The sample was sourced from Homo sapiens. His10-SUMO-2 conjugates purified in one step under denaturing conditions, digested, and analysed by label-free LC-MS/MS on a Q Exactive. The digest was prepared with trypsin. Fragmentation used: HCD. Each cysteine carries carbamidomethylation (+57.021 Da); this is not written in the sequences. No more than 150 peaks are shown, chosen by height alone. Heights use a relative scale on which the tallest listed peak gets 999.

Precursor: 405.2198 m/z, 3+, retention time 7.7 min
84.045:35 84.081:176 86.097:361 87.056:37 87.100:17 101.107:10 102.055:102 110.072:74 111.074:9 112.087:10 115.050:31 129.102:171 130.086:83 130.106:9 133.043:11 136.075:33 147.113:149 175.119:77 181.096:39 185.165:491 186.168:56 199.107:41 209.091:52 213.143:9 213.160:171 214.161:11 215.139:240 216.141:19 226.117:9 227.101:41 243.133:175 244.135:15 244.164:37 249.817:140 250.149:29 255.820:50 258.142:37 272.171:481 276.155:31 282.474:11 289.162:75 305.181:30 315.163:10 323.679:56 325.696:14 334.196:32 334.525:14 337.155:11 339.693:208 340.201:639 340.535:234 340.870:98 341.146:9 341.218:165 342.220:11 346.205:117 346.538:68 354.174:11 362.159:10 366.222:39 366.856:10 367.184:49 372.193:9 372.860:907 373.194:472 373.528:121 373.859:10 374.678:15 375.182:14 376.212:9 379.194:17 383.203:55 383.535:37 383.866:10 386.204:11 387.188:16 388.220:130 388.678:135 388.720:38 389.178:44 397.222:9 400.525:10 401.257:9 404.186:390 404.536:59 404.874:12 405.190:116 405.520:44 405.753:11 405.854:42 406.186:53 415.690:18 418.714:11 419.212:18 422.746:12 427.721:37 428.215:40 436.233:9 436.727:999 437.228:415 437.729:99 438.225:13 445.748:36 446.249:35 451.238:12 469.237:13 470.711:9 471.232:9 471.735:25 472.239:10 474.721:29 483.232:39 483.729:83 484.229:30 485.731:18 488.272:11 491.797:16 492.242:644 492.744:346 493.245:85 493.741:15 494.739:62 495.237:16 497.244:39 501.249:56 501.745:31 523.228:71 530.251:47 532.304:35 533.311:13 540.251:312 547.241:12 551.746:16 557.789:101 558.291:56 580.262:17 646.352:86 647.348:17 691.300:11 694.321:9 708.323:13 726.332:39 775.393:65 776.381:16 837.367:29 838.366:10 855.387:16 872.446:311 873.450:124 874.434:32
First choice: VLEPENKQEK
Match confidence: near certain, 99%
Lower-ranked matches: none found
Molecular formula: C52H88N14O19; Calculated mass: 1212.6350 Da; Precursor mass error: +2.1 ppm; Bonds covered: 8 of 9; Protein's organism: Homo sapiens; Measured neutral mass: 1212.638 Da; Order taken from the database: K7-Q8
Fragment ions:
m/z 84.045: imm(E-18)
m/z 84.081: imm(K-17)
m/z 86.097: imm(L/I)
m/z 87.056: imm(N)
m/z 87.100: imm(L/I) isotope
m/z 101.107: imm(K)
m/z 102.055: imm(E)
m/z 129.102: y1-18
m/z 130.086: y1-17
m/z 130.106: y1-18 isotope
m/z 147.113: y1
m/z 185.165: a2
m/z 186.168: a2 isotope
m/z 213.160: b2
m/z 214.161: b2 isotope
m/z 258.142: y2-18
m/z 276.155: y2
m/z 315.163: y5-17^2
m/z 323.679: y5^2
m/z 341.146: int(PEN)
m/z 372.193: y9^3
m/z 379.194: y6-18^2
m/z 386.204: y3-18
m/z 387.188: y3-17
m/z 427.721: y7-18^2
m/z 428.215: y7-17^2
m/z 436.727: y7^2
m/z 437.228: y7^2 isotope
m/z 437.729: y7^2 2nd isotope
m/z 469.237: int(PENK)
m/z 492.242: y8-18^2
m/z 492.744: y8-18^2 isotope
m/z 493.245: y8-18^2 2nd isotope
m/z 501.249: y8^2
m/z 501.745: y8^2 isotope
m/z 532.304: y4
m/z 533.311: y4 isotope
m/z 557.789: y9^2
m/z 558.291: y9^2 isotope
m/z 646.352: y5
m/z 775.393: y6
m/z 872.446: y7
m/z 873.450: y7 isotope